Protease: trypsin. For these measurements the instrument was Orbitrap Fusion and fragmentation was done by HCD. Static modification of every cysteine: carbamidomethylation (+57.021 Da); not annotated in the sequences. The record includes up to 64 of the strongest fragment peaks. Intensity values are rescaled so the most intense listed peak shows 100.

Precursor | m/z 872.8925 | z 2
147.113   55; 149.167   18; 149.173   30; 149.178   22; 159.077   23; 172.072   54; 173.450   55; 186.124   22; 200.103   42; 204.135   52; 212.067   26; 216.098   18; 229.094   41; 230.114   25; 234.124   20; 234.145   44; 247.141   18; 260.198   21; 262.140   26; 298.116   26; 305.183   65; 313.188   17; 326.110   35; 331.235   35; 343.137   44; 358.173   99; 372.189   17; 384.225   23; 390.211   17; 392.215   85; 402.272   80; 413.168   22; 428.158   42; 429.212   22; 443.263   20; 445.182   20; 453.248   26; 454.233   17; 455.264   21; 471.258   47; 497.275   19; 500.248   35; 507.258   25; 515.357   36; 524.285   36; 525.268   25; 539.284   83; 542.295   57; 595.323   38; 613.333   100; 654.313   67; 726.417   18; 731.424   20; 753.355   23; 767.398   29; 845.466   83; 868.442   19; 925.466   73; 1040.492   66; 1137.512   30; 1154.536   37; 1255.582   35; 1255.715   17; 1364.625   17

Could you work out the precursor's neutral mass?
The m/z less the proton mass (1.00728), all multiplied by 2, is 1743.770 Da.

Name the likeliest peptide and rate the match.
NGGDFTNNGTIDFSTGK - 0.99

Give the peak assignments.
392.215 y4, 539.284 y5, 925.466 y9, 654.313 y6, 305.183 y3, 147.113 y1, 172.072 b2, 204.135 y2, 229.094 b3, 326.110 b4-H2O, 767.398 y7, 212.067 b3-NH3, 186.124 y2-H2O, 868.442 y8, 454.233 y9-H2O++